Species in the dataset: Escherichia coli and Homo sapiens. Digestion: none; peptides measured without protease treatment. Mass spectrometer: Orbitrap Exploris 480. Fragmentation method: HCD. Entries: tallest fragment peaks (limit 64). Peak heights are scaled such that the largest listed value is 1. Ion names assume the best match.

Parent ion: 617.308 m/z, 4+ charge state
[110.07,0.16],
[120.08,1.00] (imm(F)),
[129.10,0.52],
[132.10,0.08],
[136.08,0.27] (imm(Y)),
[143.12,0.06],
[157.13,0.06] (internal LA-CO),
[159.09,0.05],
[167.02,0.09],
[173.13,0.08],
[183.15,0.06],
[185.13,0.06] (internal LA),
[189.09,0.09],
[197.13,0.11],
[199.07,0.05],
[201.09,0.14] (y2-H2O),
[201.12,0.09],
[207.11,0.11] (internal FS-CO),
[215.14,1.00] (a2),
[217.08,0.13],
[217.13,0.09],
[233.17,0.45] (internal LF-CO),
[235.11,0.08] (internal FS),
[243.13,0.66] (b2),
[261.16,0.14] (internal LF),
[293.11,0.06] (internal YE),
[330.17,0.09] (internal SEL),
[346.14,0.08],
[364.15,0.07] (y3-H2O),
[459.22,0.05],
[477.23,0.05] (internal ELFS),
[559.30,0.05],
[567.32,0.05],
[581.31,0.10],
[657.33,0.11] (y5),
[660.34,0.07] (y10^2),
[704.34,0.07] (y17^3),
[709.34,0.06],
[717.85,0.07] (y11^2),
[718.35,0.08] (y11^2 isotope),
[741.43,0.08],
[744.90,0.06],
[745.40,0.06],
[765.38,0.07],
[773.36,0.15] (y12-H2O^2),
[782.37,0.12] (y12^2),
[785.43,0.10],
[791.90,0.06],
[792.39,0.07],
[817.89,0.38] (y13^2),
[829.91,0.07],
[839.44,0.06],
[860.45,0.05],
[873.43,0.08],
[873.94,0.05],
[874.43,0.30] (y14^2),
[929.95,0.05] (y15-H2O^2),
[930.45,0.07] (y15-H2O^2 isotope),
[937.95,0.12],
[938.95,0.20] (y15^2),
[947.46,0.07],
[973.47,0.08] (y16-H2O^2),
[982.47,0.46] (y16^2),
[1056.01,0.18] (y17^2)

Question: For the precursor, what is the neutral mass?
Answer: 2465.203 Da, the result of (m/z minus 1.00728) times 4.

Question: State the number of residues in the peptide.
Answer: Residues: 20.

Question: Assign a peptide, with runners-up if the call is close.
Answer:
#1 LELFSELAEDKENYKKFYEA (99%)